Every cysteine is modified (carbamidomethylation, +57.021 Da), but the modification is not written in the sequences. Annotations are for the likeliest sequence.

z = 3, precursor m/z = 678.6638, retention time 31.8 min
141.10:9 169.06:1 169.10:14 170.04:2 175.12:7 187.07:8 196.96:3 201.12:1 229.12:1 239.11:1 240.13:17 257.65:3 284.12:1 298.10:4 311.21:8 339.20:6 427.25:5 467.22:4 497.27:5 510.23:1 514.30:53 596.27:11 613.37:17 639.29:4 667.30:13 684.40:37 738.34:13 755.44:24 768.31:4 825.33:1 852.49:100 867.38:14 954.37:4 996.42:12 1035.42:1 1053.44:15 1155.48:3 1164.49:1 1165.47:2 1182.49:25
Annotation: 169.06 -> internal-EG-18, 169.10 -> internal-PA, 175.12 -> y_1, 187.07 -> internal-EG, 201.12 -> a_2, 229.12 -> b_2, 239.11 -> internal-TH, 240.13 -> internal-PAA, 257.65 -> y_4^2, 284.12 -> internal-GEP, 339.20 -> internal-PAAV, 467.22 -> b_4, 497.27 -> y_4-17, 514.30 -> y_4, 596.27 -> b_5, 613.37 -> y_5, 667.30 -> b_6, 684.40 -> y_6, 738.34 -> b_7, 755.44 -> y_7, 852.49 -> y_8, 867.38 -> b_8, 996.42 -> b_9, 1053.44 -> b_10, 1164.49 -> b_11-18, 1182.49 -> b_11
Best match: VETHEAAEEGEPAAVPLER, firm
Chemical formula: C86H136N24O33
Precursor mass error: -0.3 ppm
Explained intensity: 89%
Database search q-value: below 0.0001
From protein: SH3 domain-containing protein (SMACR_07376, A0A8S8ZRZ9)
Location: 325-343

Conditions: Taxonomy: Sordaria macrospora. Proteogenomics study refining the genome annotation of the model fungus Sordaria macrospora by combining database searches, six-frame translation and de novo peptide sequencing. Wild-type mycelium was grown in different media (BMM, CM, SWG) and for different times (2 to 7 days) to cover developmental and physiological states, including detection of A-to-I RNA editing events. The sample: strain: R19027 (wild type); genotype: wild type; genome: PRJNA391581; material: mycelium; time: 7 days; medium: BMM liquid medium; method: trypsin digestion, pH 8. Proteins were proteolysed with trypsin.